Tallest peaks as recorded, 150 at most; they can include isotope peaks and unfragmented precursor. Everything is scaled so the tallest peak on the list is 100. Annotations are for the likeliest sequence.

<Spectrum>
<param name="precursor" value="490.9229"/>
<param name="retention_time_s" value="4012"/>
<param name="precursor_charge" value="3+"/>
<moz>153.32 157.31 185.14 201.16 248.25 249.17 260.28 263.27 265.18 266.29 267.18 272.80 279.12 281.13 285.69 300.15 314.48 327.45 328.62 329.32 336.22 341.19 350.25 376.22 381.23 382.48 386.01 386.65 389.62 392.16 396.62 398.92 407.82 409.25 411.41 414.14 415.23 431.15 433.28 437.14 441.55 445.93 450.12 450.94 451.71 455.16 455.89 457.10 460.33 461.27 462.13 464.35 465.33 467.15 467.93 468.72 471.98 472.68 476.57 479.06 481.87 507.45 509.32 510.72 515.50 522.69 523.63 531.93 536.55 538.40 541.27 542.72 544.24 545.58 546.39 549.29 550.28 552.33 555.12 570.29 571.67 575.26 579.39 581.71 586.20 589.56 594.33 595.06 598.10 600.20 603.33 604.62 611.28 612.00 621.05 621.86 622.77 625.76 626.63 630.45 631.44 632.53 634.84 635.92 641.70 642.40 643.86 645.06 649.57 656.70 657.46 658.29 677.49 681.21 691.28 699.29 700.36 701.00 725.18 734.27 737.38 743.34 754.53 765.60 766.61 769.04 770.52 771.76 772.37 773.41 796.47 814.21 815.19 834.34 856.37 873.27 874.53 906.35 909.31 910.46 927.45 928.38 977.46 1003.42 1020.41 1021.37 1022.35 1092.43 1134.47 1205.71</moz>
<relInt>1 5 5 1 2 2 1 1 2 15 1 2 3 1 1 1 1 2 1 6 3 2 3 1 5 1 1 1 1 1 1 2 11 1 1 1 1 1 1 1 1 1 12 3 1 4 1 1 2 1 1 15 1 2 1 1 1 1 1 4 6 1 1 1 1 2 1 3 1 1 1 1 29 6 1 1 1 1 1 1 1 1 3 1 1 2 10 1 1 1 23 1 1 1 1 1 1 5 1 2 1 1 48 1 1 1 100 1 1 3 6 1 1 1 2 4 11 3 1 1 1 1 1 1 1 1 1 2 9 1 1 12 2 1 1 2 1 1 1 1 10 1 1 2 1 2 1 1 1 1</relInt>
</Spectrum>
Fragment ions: 266.29 (y2 +IK(+6)), 381.23 (y3 +D), 544.24 (y4 +Y), 657.46 (y5 +L), 329.32 (y5^2+), 772.37 (y6 +D), 579.39 (y9^2+ +HFT), 643.86 (y10^2+ +E), 700.36 (y11^2+ +L), 185.14 (b2 +AL), 699.29 (b6), 350.25 (b6^2+), 814.21 (b7 +D), 407.82 (b7^2+), 927.45 (b8 +L), 464.35 (b8^2+), 603.33 (b10^2+ +YD), 634.84 (y10-H2O^2+), 341.19 (b6-H2O^2+), 594.33 (b10-H2O^2+), 658.29 (y5 isotope), 773.41 (y6 isotope), 815.19 (b7 isotope), 928.38 (b8 isotope)
Assignment: ALEHFTDLYDIK(+6) - 99%
Precursor mass error: -2.0 ppm
Cleavages seen: 8 of 11
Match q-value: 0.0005
Observed mass: 1469.747 Da
Residues the ladder does not order: H4-T6, I11-K12

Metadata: The sample was obtained from Mus musculus. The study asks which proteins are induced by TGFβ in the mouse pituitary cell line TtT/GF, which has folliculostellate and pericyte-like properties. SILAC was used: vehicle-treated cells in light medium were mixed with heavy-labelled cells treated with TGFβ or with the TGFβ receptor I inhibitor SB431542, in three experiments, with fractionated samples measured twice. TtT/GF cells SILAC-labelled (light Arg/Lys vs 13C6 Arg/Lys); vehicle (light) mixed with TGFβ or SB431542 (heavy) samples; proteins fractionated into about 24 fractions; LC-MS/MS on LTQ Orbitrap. Sample details: strain: TtT/GF; material: cultured cells; silac mix: vehicle (light) and TGFβ (heavy); fraction: fraction 4. For digestion, trypsin was used. The instrument in this experiment was LTQ Orbitrap. Expect fragment mass errors of up to 0.5 m/z.